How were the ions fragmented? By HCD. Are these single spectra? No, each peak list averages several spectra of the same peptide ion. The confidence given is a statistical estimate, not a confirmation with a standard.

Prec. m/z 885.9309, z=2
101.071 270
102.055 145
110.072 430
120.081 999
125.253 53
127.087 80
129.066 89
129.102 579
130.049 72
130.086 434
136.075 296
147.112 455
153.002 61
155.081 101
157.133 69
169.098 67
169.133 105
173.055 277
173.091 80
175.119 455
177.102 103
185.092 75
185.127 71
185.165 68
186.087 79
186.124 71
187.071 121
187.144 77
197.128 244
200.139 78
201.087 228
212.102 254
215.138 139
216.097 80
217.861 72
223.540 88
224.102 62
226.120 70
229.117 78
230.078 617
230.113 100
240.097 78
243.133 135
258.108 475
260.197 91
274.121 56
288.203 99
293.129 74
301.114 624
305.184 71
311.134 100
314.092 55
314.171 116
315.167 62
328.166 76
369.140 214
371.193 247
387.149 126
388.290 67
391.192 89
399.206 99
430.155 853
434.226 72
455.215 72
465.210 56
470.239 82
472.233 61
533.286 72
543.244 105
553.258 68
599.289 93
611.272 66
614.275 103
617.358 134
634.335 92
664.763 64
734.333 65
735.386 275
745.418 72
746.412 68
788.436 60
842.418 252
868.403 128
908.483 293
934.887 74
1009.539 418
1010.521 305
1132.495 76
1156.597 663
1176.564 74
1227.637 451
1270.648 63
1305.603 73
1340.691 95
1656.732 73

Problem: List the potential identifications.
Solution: EGAE[+43.9898]LAFTYQNDKLK
ID confidence: 98%

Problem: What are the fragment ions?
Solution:
m/z 101.071: imm. Q
m/z 102.055: a1
m/z 120.081: imm. F
m/z 129.102: y1-H2O
m/z 130.086: y1-NH3
m/z 136.075: imm. Y
m/z 147.112: y1
m/z 187.071: b2
m/z 230.113: a3
m/z 240.097: b3-H2O
m/z 258.108: b3
m/z 260.197: y2
m/z 388.290: y3
m/z 617.358: y5
m/z 745.418: y6
m/z 746.412: y6 M+1
m/z 908.483: y7
m/z 1009.539: y8
m/z 1156.597: y9
m/z 1227.637: y10